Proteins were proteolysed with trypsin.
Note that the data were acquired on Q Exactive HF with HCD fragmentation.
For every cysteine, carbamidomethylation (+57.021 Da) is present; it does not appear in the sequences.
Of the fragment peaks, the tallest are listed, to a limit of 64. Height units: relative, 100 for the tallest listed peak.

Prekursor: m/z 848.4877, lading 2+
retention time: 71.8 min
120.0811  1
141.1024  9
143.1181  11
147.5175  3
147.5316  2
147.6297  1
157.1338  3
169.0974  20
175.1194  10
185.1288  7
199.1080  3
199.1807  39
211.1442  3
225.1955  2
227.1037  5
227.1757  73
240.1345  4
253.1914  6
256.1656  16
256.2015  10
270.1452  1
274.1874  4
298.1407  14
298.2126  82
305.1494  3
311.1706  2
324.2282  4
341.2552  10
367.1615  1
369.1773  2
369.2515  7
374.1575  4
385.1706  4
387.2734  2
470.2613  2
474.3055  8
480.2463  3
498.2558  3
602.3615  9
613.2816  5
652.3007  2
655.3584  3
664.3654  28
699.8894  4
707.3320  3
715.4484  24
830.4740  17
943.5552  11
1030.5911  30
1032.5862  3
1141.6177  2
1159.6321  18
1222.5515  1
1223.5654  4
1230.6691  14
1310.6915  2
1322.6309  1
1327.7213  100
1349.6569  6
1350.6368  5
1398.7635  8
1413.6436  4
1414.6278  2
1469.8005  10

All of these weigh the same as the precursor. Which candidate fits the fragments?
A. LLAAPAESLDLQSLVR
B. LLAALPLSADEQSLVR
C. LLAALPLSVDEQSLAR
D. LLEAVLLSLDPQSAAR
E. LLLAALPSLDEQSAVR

Candidate A, LLAAPAESLDLQSLVR. Counting the matched b and y ions gives 19 for A, 13 for B, 9 for C, 3 for D and 4 for E.

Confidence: 0.99
Annotated peaks: 175.1194 y_1+; 274.1874 y_2+; 387.2734 y_3+; 474.3055 y_4+; 602.3615 y_5+; 715.4484 y_6+; 830.4740 y_7+; 943.5552 y_8+; 1030.5911 y_9+; 1159.6321 y_10+; 1230.6691 y_11+; 1327.7213 y_12+; 664.3654 y_12++; 1398.7635 y_13+; 699.8894 y_13++; 1469.8005 y_14+; 227.1757 b_2+; 298.2126 b_3+; 369.2515 b_4+; 1141.6177 y_10-H2O+; 1310.6915 y_12-NH3+; 655.3584 y_12-H2O++; 199.1807 a_2+; 341.2552 a_4+; 141.1024 internal-AP-CO; 157.1338 internal-LA-CO; 169.0974 internal-AP; 185.1288 internal-LA; 240.1345 internal-AAP; 256.1656 internal-LAA; 298.1407 internal-PAE; 311.1706 internal-AAPA; 369.1773 internal-APAE; 385.1706 internal-PAES; 470.2613 internal-LDLQ; 498.2558 internal-PAESL; 613.2816 internal-PAESLD